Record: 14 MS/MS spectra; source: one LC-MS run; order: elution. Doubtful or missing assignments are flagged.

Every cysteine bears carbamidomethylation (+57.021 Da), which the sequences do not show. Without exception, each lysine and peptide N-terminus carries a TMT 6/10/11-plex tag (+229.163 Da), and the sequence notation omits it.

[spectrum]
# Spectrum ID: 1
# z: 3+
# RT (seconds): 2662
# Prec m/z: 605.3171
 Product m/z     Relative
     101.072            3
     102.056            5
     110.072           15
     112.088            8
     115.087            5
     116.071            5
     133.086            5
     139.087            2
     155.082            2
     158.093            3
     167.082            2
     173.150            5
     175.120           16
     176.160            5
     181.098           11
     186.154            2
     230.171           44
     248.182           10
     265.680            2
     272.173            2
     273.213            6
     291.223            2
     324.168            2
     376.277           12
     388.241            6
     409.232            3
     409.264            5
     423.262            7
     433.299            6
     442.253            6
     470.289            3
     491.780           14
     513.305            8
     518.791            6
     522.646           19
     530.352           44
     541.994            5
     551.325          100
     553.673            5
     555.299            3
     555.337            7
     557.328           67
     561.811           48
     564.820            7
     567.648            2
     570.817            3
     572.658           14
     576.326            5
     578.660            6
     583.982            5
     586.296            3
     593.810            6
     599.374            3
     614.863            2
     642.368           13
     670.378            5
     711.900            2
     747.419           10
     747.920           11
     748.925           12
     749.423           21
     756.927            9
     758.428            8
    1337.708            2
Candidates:
1. M(ox)ELSPSRAS(ph)PGK (prob. 0.55)
2. M(ox)ELS(ph)PSRASPGK (prob. 0.25)
3. M(ox)ELSPS(ph)RASPGK (prob. 0.05)
Too few site-determining ions to place the modification firmly.
From protein: Palmdelphin (Palmd, Q9JHU2)
Peaks accounted for (top candidate):
- 102.06: imm E
- 112.09: imm R-NH3
- 230.17: intact tag
- 265.68: y3++
- 376.28: y1
- 433.30: y2
- 442.25: b2-CH4SO
- 530.35: y3
- 555.34: b3-CH4SO
- 572.66: prec-H3PO4+++
- 583.98: prec-CH4SO+++
- 593.81: b9-H3PO4++
- 599.37: y4-H3PO4
- 642.37: b4-CH4SO
- 670.38: y11-H3PO4++

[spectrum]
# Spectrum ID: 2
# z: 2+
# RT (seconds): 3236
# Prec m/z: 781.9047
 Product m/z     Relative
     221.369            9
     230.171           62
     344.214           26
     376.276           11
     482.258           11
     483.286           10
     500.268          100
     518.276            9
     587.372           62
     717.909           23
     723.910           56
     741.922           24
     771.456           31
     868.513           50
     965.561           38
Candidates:
1. NSS(ph)PPPSPNK (prob. 0.90)
2. NS(ph)SPPPSPNK (prob. 0.10)
Too few site-determining ions to place the modification firmly.
Mass error: +2.6 ppm | Bonds covered: 6 of 9 | From protein: Plasma membrane calcium-transporting ATPase 1 (Atp2b1, G5E829)
Peaks accounted for (top candidate):
- 230.17: intact tag
- 344.21: b1
- 376.28: y1
- 483.29: y7++
- 500.27: b3-H3PO4
- 587.37: y3
- 771.46: y5
- 868.51: y6
- 965.56: y7

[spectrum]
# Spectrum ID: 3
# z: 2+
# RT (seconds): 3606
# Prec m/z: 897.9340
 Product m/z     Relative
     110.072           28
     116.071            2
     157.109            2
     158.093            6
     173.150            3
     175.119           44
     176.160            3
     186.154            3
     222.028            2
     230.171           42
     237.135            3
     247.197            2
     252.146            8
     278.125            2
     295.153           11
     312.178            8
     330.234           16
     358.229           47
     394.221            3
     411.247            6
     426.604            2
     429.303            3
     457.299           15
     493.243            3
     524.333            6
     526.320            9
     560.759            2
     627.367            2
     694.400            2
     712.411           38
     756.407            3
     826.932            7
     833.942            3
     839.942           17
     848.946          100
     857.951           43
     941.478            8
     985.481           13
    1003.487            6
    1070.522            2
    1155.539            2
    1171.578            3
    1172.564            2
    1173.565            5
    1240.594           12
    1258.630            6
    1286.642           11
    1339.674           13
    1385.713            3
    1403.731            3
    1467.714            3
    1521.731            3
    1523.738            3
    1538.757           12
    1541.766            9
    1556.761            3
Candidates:
1. QVS(ph)TENDSTLVHR (prob. 0.95)
Mass error: +1.3 ppm | Bonds covered: 10 of 12 | From protein: E3 ubiquitin-protein ligase MYCBP2 (Mycbp2, Q7TPH6)
Peaks accounted for:
- 110.07: imm H
- 157.11: y1-H2O
- 158.09: y1-NH3
- 175.12: y1
- 230.17: intact tag
- 237.14: int VH
- 295.15: y2-NH3
- 312.18: y2
- 330.23: a1
- 358.23: b1
- 394.22: y3-NH3
- 411.25: y3
- 429.30: a2
- 457.30: b2
- 524.33: y4
- 526.32: b3-H3PO4
- 627.37: b4-H3PO4
- 694.40: y6-H2O
- 712.41: y6
- 756.41: b5-H3PO4
- 848.95: prec-H3PO4++
- 941.48: y8
- 985.48: b7-H3PO4
- 1070.52: y9
- 1171.58: y10
- 1173.57: b9-H3PO4
- 1240.59: y11-H3PO4
- 1286.64: b10-H3PO4
- 1339.67: y12-H3PO4
- 1385.71: b11-H3PO4

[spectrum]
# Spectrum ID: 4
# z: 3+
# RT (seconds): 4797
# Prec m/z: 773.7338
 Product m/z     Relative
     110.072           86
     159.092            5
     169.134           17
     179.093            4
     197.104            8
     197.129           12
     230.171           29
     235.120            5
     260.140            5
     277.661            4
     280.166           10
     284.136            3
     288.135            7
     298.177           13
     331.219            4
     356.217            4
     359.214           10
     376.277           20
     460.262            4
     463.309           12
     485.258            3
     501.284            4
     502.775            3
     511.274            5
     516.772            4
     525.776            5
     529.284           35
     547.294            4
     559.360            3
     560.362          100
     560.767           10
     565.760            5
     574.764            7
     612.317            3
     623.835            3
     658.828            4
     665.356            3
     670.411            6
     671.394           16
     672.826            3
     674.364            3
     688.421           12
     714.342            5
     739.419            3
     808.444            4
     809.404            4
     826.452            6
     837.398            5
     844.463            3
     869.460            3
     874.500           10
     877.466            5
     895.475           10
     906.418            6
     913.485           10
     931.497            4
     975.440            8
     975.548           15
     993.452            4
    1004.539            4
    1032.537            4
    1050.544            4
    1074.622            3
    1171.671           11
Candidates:
1. ETS(ph)PISSHPVTWQPSK (prob. 0.95)
Mass error: +3.5 ppm | Bonds covered: 11 of 15 | From protein: Regulating synaptic membrane exocytosis protein 1 (Rims1, Q99NE5)
Peaks accounted for:
- 110.07: imm H
- 159.09: imm W
- 169.13: int PV-CO
- 197.13: int PV
- 230.17: intact tag
- 235.12: int HP
- 260.14: int TW-CO
- 280.17: int PIS-H2O
- 288.14: int TW
- 298.18: int PIS
- 331.22: a1
- 359.21: b1
- 376.28: y1
- 460.26: b2
- 463.31: y2
- 525.78: b8-H3PO4++
- 529.28: b3-H3PO4
- 560.36: y3
- 565.76: b8-H2O++
- 574.76: b8++
- 612.32: int PVTWQ
- 623.84: b10-H3PO4++
- 670.41: y4-H2O
- 671.39: y4-NH3
- 672.83: b10++
- 674.36: b11-H3PO4++
- 688.42: y4
- 714.34: b11-H2O++
- 739.42: b5-H3PO4
- 809.40: a5
- 826.45: b6-H3PO4
- 837.40: b5
- 874.50: y5
- 906.42: b6-H2O
- 913.49: b7-H3PO4
- 975.55: y6
- 993.45: b7-H2O
- 1050.54: b8-H3PO4
- 1074.62: y7
- 1171.67: y8

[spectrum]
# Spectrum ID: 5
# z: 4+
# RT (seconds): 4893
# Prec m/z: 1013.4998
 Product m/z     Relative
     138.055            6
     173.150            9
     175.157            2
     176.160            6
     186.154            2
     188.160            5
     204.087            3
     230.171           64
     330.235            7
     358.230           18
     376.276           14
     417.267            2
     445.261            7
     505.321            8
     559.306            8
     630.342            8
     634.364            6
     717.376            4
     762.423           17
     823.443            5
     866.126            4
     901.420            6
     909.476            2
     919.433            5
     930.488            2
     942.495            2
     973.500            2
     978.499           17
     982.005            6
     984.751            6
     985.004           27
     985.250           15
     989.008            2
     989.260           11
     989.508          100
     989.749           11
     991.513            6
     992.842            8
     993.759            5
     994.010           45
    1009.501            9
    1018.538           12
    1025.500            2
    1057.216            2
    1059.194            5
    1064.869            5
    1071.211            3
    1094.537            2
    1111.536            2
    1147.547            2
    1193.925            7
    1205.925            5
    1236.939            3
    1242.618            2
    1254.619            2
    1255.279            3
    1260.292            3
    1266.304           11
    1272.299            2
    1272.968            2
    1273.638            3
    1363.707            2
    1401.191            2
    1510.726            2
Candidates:
1. QSNASSDVEVEEKETNVS(ph)KEDTDQEEK (prob. 0.50)
2. QSNASSDVEVEEKET(ph)NVSKEDTDQEEK (prob. 0.45)
Too few site-determining ions to place the modification firmly.
From protein: PC4 and SFRS1-interacting protein (Psip1, Q99JF8)
Peaks accounted for (top candidate):
- 230.17: intact tag
- 330.24: a1
- 358.23: b1
- 376.28: y1
- 417.27: a2
- 445.26: b2
- 505.32: y2
- 559.31: b3
- 630.34: b4
- 634.36: y3
- 717.38: b5
- 762.42: y4
- 901.42: b7-H2O
- 919.43: b7
- 978.50: y6
- 982.01: y13-H3PO4++
- 989.01: prec-H3PO4++++
- 1094.54: b16-H2O++
- 1147.55: b9

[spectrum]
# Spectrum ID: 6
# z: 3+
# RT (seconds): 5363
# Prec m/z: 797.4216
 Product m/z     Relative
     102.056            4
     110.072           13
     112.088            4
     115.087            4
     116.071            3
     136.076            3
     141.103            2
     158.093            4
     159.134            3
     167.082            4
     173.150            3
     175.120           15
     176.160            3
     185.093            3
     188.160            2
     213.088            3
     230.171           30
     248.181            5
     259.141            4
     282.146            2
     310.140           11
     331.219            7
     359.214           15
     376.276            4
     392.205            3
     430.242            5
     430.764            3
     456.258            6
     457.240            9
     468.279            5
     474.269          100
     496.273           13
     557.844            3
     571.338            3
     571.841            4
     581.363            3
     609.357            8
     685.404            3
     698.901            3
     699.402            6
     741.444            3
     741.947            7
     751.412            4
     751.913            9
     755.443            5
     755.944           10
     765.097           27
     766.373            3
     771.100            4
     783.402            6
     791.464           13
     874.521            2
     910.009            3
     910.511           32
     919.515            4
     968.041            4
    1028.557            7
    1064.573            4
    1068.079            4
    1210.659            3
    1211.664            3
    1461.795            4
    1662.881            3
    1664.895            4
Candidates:
1. EHLLS(ph)PPRSPALPPDPTTR (prob. 0.98)
Mass error: +3.0 ppm | Bonds covered: 8 of 18 | From protein: Protein shisa-7 (Shisa7, Q8C3Q5)
Peaks accounted for:
- 102.06: imm E
- 110.07: imm H
- 112.09: imm R-NH3
- 158.09: y1-NH3
- 167.08: int SP-H2O
- 175.12: y1
- 185.09: int SP
- 213.09: int PD
- 230.17: intact tag
- 259.14: y2-NH3
- 310.14: int PPD
- 331.22: a1
- 359.21: b1
- 392.21: y7++
- 456.26: y4-H2O
- 457.24: y4-NH3
- 468.28: a2
- 474.27: y4
- 496.27: b2
- 571.34: b8-H3PO4++
- 571.84: b8-H3PO4++ isotope
- 581.36: a3
- 609.36: b3
- 698.90: b11-H3PO4++
- 751.41: y14++
- 755.44: b12-H3PO4++
- 766.37: y7-NH3
- 783.40: y7
- 791.46: b5-H3PO4
- 910.01: b15-H3PO4++
- 1064.57: y10

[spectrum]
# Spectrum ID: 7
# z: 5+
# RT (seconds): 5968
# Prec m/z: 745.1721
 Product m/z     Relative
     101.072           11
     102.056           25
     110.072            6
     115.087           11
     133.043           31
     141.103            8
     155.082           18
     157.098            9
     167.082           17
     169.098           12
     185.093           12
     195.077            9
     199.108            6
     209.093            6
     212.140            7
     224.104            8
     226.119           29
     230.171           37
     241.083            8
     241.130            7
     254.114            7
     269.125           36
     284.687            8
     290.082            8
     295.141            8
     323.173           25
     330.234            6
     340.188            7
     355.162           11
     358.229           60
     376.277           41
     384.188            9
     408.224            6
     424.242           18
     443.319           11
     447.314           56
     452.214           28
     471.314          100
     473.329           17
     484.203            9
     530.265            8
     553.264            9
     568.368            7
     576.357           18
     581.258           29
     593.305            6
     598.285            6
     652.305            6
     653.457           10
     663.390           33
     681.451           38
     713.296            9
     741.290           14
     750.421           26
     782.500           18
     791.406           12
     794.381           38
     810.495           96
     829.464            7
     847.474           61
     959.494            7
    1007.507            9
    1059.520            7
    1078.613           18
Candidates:
1. QLPLEPGNPTGQIS(ph)PQPAPPQEECPSSEAK (prob. 0.70)
2. QLPLEPGNPT(ph)GQISPQPAPPQEECPSSEAK (prob. 0.20)
Too few site-determining ions to place the modification firmly.
From protein: MAP7 domain-containing protein 1 (Map7d1, A2AJI0)
Peaks accounted for (top candidate):
- 101.07: imm Q
- 102.06: imm E
- 133.04: imm C(cam)
- 141.10: int PA-CO
- 155.08: int PG
- 157.10: int PS-CO
- 167.08: int PS-H2O
- 169.10: int PA
- 185.09: int PS
- 199.11: int PT
- 226.12: int PQ
- 230.17: intact tag
- 269.13: int PGN
- 290.08: int EC
- 323.17: int PQP
- 330.23: a1
- 340.19: int PLE
- 355.16: int PQE
- 358.23: b1
- 376.28: y1
- 384.19: int PTGQ
- 424.24: y6++
- 443.32: a2
- 447.31: y2
- 452.21: int PPQE
- 471.31: b2
- 484.20: int PQEE
- 568.37: b3
- 576.36: y3
- 581.26: int PPQEE
- 653.46: a4
- 663.39: y4
- 681.45: b4
- 741.29: int PPQEEC
- 750.42: y5
- 782.50: a5
- 794.38: y12++
- 810.50: b5
- 829.46: y6-H2O
- 847.47: y6
- 1007.51: y7
- 1078.61: b8

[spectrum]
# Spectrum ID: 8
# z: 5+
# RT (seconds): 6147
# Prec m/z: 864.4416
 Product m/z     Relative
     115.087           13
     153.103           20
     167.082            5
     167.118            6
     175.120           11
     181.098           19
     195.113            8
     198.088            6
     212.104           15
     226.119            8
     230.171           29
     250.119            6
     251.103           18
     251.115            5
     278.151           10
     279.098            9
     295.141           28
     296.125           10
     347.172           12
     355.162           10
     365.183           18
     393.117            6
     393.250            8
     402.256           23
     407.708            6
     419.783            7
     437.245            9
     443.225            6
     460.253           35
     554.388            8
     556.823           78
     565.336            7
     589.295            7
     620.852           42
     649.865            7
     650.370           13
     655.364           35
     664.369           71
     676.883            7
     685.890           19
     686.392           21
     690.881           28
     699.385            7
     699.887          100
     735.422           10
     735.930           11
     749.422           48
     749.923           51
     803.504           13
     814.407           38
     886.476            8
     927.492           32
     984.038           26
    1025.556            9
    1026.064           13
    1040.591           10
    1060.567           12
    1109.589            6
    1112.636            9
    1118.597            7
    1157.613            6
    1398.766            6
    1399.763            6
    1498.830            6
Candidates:
1. EKSPPDQSAVPNT(ph)PPST(ph)PVKLEEDLPQEPTSR (prob. 0.60)
2. EKSPPDQSAVPNTPPS(ph)T(ph)PVKLEEDLPQEPTSR (prob. 0.25)
Too few site-determining ions to place the modification firmly.
From protein: Alpha-adducin (Add1, Q9QYC0)
Peaks accounted for (top candidate):
- 167.12: int PP-CO
- 175.12: y1
- 195.11: int PP
- 212.10: int PN
- 226.12: int PQ
- 230.17: intact tag
- 355.16: int PQE
- 393.12: int PNT(ph)
- 393.25: b3-H2O++
- 402.26: b3++
- 407.71: y7++
- 443.23: y4-NH3
- 460.25: y4
- 554.39: int PVK
- 556.82: b6++
- 589.30: y5
- 620.85: b7++
- 655.36: b8-H2O++
- 664.37: b8++
- 690.88: b9-H2O++
- 699.89: b9++
- 749.42: b10++
- 749.92: b10++ isotope
- 803.50: b3
- 814.41: y7
- 927.49: y8
- 984.04: y15++
- 1025.56: y16-H3PO4++
- 1026.06: y16-H3PO4++ isotope
- 1112.64: b6
- 1398.77: b9
- 1399.76: b9 isotope

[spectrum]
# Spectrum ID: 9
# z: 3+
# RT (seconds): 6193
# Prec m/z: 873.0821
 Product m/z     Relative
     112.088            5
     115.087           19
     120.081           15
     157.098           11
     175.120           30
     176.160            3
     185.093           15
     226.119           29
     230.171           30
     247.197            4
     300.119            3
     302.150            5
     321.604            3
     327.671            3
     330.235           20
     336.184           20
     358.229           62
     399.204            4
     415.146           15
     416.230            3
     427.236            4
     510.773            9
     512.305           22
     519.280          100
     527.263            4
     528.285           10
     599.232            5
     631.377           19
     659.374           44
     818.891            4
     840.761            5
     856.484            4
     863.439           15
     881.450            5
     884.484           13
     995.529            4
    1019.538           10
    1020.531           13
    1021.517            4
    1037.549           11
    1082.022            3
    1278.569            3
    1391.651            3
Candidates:
1. QPGFPQPSPSDDPSLS(ph)PRQDR (prob. 0.85)
Mass error: +2.8 ppm | Bonds covered: 6 of 20 | From protein: Protein phosphatase 1 regulatory subunit 14A (Ppp1r14a, Q91VC7)
Peaks accounted for:
- 112.09: imm R-NH3
- 120.08: imm F
- 157.10: int PS-CO
- 175.12: y1
- 185.09: int PS
- 226.12: int PQ
- 230.17: intact tag
- 300.12: int PSD
- 302.15: int PGF
- 327.67: y5-NH3++
- 330.24: a1
- 336.18: y5++
- 358.23: b1
- 399.20: int PGFP
- 415.15: int PSDD
- 427.24: y7-H3PO4++
- 512.31: b3
- 519.28: y9-H3PO4++
- 527.26: int PGFPQ
- 599.23: int PSPSDD
- 631.38: a4
- 659.37: b4
- 884.48: b6
- 1037.55: y9-H3PO4

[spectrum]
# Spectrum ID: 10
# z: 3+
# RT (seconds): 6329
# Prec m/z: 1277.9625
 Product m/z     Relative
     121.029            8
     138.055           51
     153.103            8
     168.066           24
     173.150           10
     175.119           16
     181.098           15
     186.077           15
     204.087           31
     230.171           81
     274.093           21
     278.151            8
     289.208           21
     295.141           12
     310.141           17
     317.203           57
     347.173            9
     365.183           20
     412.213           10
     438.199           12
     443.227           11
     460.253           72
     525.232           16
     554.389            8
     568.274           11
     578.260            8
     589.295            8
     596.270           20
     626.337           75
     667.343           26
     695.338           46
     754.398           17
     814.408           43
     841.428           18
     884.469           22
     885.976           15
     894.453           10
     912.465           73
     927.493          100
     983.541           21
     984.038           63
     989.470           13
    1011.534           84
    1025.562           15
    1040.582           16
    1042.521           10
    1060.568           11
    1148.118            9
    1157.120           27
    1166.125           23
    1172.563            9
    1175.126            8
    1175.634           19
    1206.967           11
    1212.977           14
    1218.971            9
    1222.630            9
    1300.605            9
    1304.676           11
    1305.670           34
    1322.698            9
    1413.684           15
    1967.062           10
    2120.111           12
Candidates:
1. SPPDQSAVPNT(ph)PPST(ph)PVKLEEDLPQEPTSR (prob. 0.90)
2. SPPDQSAVPNT(ph)PPS(ph)TPVKLEEDLPQEPTSR (prob. 0.05)
Too few site-determining ions to place the modification firmly.
Mass error: +6.1 ppm | Bonds covered: 17 of 29 | From protein: Alpha-adducin (Add1, Q9QYC0)
Peaks accounted for (top candidate):
- 175.12: y1
- 230.17: intact tag
- 289.21: a1
- 310.14: int PPD
- 317.20: b1
- 438.20: int PPDQ
- 443.23: y4-NH3
- 460.25: y4
- 525.23: int PPDQS
- 554.39: int PVK
- 589.30: y5
- 596.27: int PPDQSA
- 626.34: b4
- 754.40: b5
- 814.41: y7
- 841.43: b6
- 884.47: a7
- 885.98: y13++
- 894.45: b7-H2O
- 912.47: b7
- 927.49: y8
- 983.54: a8
- 984.04: y15++
- 1011.53: b8
- 1025.56: y16-H3PO4++
- 1042.52: y9
- 1166.13: y19-H3PO4++
- 1172.56: y29+++
- 1222.63: b10
- 1300.61: y11
- 1305.67: b11-H3PO4
- 1413.68: y12
- 1967.06: y15

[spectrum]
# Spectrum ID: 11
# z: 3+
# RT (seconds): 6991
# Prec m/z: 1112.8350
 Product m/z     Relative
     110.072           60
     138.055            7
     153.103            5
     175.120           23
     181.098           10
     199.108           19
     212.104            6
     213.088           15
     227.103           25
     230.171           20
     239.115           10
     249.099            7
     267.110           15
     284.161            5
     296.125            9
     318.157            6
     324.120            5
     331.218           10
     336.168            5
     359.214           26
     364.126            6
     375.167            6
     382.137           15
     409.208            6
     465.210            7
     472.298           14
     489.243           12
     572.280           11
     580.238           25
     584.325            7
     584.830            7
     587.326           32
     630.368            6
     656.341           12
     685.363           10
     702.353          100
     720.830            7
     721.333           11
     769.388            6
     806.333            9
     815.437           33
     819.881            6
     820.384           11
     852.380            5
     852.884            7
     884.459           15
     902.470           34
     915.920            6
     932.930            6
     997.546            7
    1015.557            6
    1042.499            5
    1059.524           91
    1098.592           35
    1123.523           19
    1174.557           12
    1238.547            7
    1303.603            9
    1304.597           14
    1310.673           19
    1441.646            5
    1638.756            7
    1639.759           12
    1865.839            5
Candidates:
1. ELDDISLT(ph)PDPEPTHEDPNYLM(ox)ANER (prob. 0.65)
2. ELDDISLTPDPEPT(ph)HEDPNYLM(ox)ANER (prob. 0.30)
Too few site-determining ions to place the modification firmly.
Peaks accounted for (top candidate):
- 110.07: imm H
- 175.12: y1
- 181.10: int PT-H2O
- 199.11: int PT
- 212.10: int PN
- 213.09: int PD
- 227.10: int PE
- 230.17: intact tag
- 239.12: int TH
- 249.10: int HE-H2O
- 267.11: int HE
- 318.16: int PTH-H2O
- 331.22: a1
- 336.17: int PTH
- 359.21: b1
- 364.13: int SLT(ph)-H2O
- 375.17: int PNY
- 382.14: int SLT(ph)
- 465.21: int EPTH
- 472.30: b2
- 489.24: y4
- 572.28: y5-CH4SO
- 580.24: int PTHED
- 587.33: b3
- 685.36: y6-CH4SO
- 702.35: b4
- 815.44: b5
- 884.46: b6-H2O
- 902.47: b6
- 997.55: b7-H2O
- 1015.56: b7
- 1059.52: y9-CH4SO
- 1098.59: b8-H3PO4
- 1123.52: y9
- 1174.56: y10-CH4SO
- 1238.55: y10
- 1303.60: y11-CH4SO
- 1304.60: y11-CH4SO isotope
- 1310.67: b10-H3PO4
- 1638.76: y14-CH4SO
- 1639.76: y14-CH4SO isotope

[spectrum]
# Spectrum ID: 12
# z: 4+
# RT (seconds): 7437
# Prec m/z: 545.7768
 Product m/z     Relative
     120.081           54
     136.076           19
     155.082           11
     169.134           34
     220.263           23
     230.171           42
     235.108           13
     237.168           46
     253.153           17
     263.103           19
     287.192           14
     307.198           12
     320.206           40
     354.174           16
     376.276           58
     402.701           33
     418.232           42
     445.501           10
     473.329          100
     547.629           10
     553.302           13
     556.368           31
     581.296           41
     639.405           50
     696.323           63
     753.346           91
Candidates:
1. GMYDGPVFDLTTT(ph)PK (prob. 0.85)
2. GMYDGPVFDLT(ph)TTPK (prob. 0.10)
3. GMYDGPVFDLTT(ph)TPK (prob. 0.05)
Too few site-determining ions to place the modification firmly.
Mass error: +4.7 ppm | Bonds covered: 7 of 14 | From protein: Dihydropyrimidinase-related protein 3 (Dpysl3, Q62188)
Peaks accounted for (top candidate):
- 120.08: imm F
- 136.08: imm Y
- 155.08: int GP
- 230.17: intact tag
- 235.11: int FD-CO
- 237.17: y2++
- 263.10: int FD
- 287.19: b1
- 376.28: y1
- 418.23: b2
- 473.33: y2
- 553.30: a3
- 556.37: y3-H3PO4
- 581.30: b3
- 696.32: b4
- 753.35: b5

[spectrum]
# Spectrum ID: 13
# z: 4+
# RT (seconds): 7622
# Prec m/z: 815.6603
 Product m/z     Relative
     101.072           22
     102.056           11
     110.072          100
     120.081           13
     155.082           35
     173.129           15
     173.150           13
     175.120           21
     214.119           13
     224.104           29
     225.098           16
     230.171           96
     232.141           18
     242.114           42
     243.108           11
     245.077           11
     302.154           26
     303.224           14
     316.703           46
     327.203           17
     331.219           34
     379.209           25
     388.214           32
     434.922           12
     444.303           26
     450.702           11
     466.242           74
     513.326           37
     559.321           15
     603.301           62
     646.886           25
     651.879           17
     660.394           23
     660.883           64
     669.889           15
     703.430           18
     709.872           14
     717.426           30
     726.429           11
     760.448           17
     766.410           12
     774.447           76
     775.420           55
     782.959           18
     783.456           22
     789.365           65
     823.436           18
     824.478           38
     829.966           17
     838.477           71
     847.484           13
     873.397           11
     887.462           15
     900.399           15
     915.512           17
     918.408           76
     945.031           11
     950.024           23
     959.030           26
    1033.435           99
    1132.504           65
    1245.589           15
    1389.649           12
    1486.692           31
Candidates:
1. TLS(ph)FDTSKLNQPGSIVDEGEHSFGR (prob. 0.99)
Mass error: +4.8 ppm | Bonds covered: 18 of 24 | From protein: Rab11 family-interacting protein 2 (Rab11fip2, G3XA57)
Peaks accounted for:
- 101.07: imm Q
- 102.06: imm E
- 110.07: imm H
- 120.08: imm F
- 155.08: int PG
- 175.12: y1
- 224.10: int PGS-H2O
- 225.10: int HS
- 230.17: intact tag
- 232.14: y2
- 242.11: int PGS
- 243.11: int NQ
- 245.08: int DE
- 302.15: y5++
- 303.22: a1
- 331.22: b1
- 379.21: y3
- 444.30: b2
- 450.70: y8-H2O++
- 466.24: y4
- 513.33: b3-H3PO4
- 603.30: y5
- 660.39: b4-H3PO4
- 660.88: b8-H3PO4++
- 709.87: b8++
- 717.43: b9-H3PO4++
- 766.41: b9++
- 774.45: b10-H3PO4++
- 775.42: b5-H3PO4
- 789.37: y7
- 823.44: b10++
- 838.48: b11-H3PO4++
- 873.40: b5
- 887.46: b11++
- 900.40: y8-H2O
- 915.51: b13-H3PO4++
- 918.41: y8
- 959.03: b14-H3PO4++
- 1033.44: y9
- 1132.50: y10
- 1245.59: y11
- 1389.65: y13
- 1486.69: y14

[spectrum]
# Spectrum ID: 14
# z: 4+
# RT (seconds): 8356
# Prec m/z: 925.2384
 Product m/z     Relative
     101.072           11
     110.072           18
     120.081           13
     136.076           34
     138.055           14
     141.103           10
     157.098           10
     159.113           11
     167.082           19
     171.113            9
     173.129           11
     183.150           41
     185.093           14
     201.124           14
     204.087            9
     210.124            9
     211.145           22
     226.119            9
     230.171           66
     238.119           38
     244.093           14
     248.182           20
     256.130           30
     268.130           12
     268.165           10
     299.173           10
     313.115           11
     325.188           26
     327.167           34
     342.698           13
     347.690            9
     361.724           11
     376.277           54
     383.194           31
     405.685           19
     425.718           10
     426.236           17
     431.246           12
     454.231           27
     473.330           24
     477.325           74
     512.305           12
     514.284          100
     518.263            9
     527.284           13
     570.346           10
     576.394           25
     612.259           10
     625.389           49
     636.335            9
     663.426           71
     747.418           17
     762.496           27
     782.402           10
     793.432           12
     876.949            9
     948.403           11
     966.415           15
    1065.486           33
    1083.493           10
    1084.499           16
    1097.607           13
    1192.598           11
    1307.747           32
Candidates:
1. SNT(ph)PTSSVPSAAVTPLNESLQPLGDYVSVTK (prob. 0.90)
Mass error: +9.2 ppm | Bonds covered: 10 of 30 | From protein: C-Jun-amino-terminal kinase-interacting protein 3 (Mapk8ip3, Q9ESN9)
Peaks accounted for:
- 101.07: imm Q
- 136.08: imm Y
- 230.17: intact tag
- 238.12: int PSA-H2O
- 256.13: int PSA
- 268.17: int PLG
- 325.19: int PLN
- 327.17: int PSAA
- 376.28: y1
- 383.19: int PLGD
- 426.24: int TPLN
- 431.25: b2
- 454.23: int PLNE
- 477.33: y2
- 514.28: b3-H3PO4
- 527.28: int PSAAVT
- 576.39: y3
- 612.26: b3
- 663.43: y4
- 762.50: y5
- 966.42: b7-H2O
- 1065.49: b8-H2O
- 1083.49: b8
- 1097.61: y8
- 1307.75: y10

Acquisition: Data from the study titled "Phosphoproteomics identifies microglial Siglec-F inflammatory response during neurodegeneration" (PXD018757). This sample is of Mus musculus origin. Conditions of this sample: method: TMT labelled, phosphopeptide enrichment, LC-MS/MS. enzyme=trypsin. The fragmentation method was HCD.